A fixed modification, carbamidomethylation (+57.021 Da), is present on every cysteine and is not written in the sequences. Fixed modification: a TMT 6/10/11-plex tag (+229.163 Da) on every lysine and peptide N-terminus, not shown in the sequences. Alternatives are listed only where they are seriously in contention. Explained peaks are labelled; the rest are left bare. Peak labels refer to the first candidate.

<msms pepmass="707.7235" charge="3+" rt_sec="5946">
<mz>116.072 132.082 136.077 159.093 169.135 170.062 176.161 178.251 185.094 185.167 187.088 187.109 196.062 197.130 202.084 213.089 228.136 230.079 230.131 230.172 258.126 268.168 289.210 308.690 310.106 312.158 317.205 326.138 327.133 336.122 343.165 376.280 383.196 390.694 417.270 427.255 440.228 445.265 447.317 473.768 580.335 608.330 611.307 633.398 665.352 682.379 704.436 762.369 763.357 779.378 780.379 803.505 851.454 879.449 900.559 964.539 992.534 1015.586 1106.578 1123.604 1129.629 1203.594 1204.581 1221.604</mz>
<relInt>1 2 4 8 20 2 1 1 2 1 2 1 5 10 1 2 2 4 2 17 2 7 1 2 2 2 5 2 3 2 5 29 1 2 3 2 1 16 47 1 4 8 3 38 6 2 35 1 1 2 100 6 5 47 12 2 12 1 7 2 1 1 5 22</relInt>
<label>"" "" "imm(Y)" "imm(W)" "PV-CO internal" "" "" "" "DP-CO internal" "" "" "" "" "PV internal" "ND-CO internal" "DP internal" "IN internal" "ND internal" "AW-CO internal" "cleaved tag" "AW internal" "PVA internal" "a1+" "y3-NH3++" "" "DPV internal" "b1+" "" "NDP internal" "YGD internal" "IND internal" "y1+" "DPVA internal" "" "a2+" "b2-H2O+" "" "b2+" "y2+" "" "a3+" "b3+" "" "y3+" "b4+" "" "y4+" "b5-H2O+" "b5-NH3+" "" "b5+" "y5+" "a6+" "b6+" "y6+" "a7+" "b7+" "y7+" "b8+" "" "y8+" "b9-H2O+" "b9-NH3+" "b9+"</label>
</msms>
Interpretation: SQYGDVINDPVAWAK
Match confidence: 99%
PTMs: only the fixed ones | Chemical formula: C91[13C]8H151N21[15N]2O28 | Calculated monoisotopic mass: 2120.1308 Da | Mass error: +8.4 ppm | Backbone bonds with an ion: 14 of 14 | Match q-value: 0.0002 | Protein match: CO dehydrogenase/acetyl-CoA synthase delta subunit, TIM barrel (Dhaf_2793, B8FX98) | Organism: Desulfitobacterium hafniense

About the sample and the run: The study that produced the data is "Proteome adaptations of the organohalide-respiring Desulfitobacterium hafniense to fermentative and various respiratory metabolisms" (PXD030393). Sample origin: Desulfitobacterium hafniense DCB-2. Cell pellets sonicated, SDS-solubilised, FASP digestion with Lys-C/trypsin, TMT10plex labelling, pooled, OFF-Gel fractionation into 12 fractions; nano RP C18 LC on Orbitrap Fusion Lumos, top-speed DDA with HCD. The sample: strain: DCB-2; material: cells; extract: OFF-Gel peptide fraction; fraction: 01. Digest: trypsin. Acquisition: HCD on Orbitrap Fusion Lumos.